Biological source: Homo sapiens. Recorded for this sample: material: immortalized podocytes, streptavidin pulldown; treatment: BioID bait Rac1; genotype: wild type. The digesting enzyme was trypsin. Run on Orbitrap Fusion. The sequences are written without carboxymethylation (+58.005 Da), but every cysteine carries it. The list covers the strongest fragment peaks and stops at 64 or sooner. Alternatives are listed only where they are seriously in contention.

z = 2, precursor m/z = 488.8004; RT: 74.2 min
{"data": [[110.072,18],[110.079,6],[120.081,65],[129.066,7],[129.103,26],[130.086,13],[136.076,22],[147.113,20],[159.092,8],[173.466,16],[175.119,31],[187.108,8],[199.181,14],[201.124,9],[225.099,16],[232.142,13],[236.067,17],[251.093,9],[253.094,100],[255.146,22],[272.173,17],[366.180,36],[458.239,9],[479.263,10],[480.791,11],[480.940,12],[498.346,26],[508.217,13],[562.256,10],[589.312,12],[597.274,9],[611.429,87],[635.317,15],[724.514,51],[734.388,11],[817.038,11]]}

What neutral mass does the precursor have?
It comes to 975.586 Da, via (m/z − 1.00728) × 2.

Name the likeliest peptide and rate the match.
* DHIIIIPR [0.99]

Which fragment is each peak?
253.094 is b2; 611.429 is y5; 724.514 is y6; 366.180 is b3; 175.119 is y1; 498.346 is y4; 255.146 is y2-NH3; 110.072 is imm H; 272.173 is y2; 225.099 is a2; 479.263 is b4